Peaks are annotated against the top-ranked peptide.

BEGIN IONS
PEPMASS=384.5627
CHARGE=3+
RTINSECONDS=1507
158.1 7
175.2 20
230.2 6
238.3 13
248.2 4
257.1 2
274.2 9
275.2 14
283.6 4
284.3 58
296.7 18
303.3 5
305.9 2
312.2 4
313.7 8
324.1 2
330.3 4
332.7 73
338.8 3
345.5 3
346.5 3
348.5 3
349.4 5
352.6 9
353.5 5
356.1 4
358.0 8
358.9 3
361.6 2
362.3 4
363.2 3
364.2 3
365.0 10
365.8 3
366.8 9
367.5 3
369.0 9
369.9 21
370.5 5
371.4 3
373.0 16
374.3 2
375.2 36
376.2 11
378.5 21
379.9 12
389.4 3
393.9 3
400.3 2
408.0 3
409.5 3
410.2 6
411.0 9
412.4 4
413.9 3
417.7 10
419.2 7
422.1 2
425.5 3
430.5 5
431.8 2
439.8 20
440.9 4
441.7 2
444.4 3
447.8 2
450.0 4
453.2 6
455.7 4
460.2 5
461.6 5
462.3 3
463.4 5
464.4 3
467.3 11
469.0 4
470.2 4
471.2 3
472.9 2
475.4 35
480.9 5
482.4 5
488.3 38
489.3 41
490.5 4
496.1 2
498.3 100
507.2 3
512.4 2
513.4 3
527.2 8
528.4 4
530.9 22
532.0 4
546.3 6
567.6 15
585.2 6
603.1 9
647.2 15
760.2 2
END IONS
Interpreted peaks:
y1 +R 175.2
y2 +V 274.2
y3 +T 375.2
y4 +L 488.3
y5 +D 603.1
b2++ +(+229.16)-YR 275.2
b3++ +D 332.7
b5++ +LT 439.8
b6++ +V 489.3
y3 iso1 376.2
Proposed peptides:
* (+229.16)-YRDLTVR (99%)
Modified residues: a TMT 6/10/11-plex tag on the N-terminus | Molecular formula: C48[13C]4H87N14[15N]O14 | Calculated mass: 1150.6661 Da | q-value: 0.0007 | Taxon: Mus musculus | Precursor neutral mass: 1150.666 Da

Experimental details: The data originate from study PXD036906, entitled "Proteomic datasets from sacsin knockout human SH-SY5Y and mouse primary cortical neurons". Organism(s): Mus musculus. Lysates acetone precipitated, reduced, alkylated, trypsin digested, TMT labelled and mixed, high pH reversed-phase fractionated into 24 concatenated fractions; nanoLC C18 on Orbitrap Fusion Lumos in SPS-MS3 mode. The digesting enzyme was trypsin. Frag. method: CID. Fragment masses are of low resolution, good to about 0.5 m/z.